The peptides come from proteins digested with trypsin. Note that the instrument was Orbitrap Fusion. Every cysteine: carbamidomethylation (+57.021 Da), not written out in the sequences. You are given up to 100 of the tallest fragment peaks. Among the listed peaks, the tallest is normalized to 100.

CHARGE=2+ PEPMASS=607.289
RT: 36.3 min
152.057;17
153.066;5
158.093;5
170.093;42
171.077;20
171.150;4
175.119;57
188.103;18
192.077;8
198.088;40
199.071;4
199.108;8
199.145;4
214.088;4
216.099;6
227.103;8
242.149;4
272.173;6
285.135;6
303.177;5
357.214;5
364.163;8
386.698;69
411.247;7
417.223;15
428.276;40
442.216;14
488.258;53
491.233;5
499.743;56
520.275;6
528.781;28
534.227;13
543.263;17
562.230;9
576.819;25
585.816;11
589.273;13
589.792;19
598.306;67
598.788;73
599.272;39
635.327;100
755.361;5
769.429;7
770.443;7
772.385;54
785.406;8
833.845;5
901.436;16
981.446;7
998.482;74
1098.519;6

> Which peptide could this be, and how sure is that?
QSPEHFANQR - almost certain, 99%

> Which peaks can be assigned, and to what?
ion	m/z
y(1)-NH3	158.093
y(1)	175.119
a(2)	188.103
b(2)-H2O	198.088
b(2)-NH3	199.071
PE-CO internal	199.108
b(2)	216.099
PE internal	227.103
HF internal	285.135
y(2)	303.177
PEH internal	364.163
y(6) 2+	386.698
y(3)	417.223
y(7)-H2O 2+	442.216
y(4)	488.258
y(8)-NH3 2+	491.233
y(8) 2+	499.743
y(9) 2+	543.263
b(5)-NH3	562.230
y(5)	635.327
y(6)-NH3	755.361
y(6)	772.385
y(7)	901.436
y(8)-NH3	981.446
y(8)	998.482